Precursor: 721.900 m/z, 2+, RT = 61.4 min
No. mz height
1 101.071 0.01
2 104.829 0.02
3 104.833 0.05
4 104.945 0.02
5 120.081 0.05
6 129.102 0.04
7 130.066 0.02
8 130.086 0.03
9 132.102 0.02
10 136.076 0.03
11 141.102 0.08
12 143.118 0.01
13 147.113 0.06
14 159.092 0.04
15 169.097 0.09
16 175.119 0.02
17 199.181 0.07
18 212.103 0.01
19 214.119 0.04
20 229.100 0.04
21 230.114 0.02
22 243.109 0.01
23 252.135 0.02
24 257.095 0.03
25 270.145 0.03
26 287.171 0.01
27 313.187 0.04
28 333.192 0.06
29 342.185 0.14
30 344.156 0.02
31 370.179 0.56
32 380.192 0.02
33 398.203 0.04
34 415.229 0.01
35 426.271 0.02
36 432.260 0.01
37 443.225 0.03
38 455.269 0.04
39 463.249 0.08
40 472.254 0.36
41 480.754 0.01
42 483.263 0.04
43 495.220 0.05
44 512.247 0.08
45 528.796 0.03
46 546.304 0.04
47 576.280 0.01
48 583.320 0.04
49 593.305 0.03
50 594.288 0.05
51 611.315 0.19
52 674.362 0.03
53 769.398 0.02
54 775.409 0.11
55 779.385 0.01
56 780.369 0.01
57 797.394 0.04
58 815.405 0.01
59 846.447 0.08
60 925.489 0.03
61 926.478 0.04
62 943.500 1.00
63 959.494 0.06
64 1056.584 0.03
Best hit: C(cam)IIIPATQNVWK [0.99]
Modified residues: carbamidomethylation on C1; Matched intensity: 63%; Backbone bonds with an ion: 9 of 11; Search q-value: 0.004; Protein: 3-isopropylmalate dehydratase large subunit (leuC, L7VPK0); Residues: 326-337; Organism: Thermoclostridium stercorarium
Matched peaks: y1 = 147.113; y2 = 333.192; y3 = 432.260; y4 = 546.304; y5 = 674.362; y6 = 775.409; y7 = 846.447; y8 = 943.500; y8²⁺ = 472.254; y9 = 1056.584; y9²⁺ = 528.796; y1-H2O = 129.102; y1-NH3 = 130.086; y3-NH3 = 415.229; y8-H2O = 925.489; y8-NH3 = 926.478; y8-H2O²⁺ = 463.249; internal PA-CO = 141.102; internal PA = 169.097; internal TQ-H2O = 212.103; internal NV = 214.119; internal TQ = 230.114; internal QN = 243.109; internal PAT-H2O = 252.135; internal PAT = 270.145; internal TQN = 344.156; internal PATQ = 398.203; internal TQNV = 443.225; internal PATQN = 512.247; internal PATQNV = 611.315; Imm-Q = 101.071; Imm-W = 159.092

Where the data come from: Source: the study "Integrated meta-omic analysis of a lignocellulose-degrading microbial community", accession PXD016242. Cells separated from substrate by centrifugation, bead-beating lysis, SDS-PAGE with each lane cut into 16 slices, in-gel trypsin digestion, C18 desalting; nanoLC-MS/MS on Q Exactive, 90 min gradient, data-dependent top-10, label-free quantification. Experimental condition: organism: SEM1b microbial consortium (Ruminiclostridium thermocellum, Coprothermobacter proteolyticus, Methanothermobacter thermautotrophicus and others); material: cells from culture; medium: spruce cellulose medium; time: 38 h. The protein sample was treated with trypsin for digestion. The peptide ions were fragmented by HCD; the mass spectrometer was Q Exactive.